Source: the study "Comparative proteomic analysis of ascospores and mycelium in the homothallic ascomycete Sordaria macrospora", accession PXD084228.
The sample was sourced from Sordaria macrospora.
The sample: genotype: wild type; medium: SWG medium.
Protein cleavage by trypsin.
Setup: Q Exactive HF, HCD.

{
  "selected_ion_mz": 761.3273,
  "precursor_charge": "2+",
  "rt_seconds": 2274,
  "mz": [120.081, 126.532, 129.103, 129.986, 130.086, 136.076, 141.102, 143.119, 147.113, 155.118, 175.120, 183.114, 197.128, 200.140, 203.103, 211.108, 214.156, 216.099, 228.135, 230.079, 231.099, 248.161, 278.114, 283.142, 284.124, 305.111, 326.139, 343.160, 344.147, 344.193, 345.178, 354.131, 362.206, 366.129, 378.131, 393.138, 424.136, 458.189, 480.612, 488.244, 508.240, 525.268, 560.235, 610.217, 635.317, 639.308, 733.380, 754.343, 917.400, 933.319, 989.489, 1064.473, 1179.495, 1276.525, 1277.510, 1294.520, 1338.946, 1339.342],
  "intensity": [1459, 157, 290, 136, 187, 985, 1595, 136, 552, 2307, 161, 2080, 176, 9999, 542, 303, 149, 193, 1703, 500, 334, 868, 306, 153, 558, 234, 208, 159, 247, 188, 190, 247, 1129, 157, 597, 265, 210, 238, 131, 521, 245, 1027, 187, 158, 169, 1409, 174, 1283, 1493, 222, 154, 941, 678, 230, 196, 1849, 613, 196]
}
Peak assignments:
y1	147.113
y2	248.161
y3	362.206
y4	525.268
y5	639.308
y6	754.343
y7	917.400
y8	1064.473
y9	1179.495
y10	1294.520
b2	228.135
b3	343.160
b4	458.189
y1-18	129.103
y1-17	130.086
y3-18	344.193
y3-17	345.178
y4-17	508.240
y10-18	1276.525
y10-17	1277.510
b2-17	211.108
b3-17	326.139
a2	200.140
int NT	216.099
int DN	230.079
int NY	278.114
int IDD	344.147
int DDF	378.131
int YDN	393.138
immonium F	120.081
immonium Y	136.076
Rank 1: NIDDFYDNYNTK, probability 0.99
Monoisotopic mass: 1520.6420 Da
Precursor error: -1.3 ppm
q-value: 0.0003
Source protein: Clathrin light chain (SMACR_04471, A0A8S8ZYA3)
Neutral mass: 1520.640 Da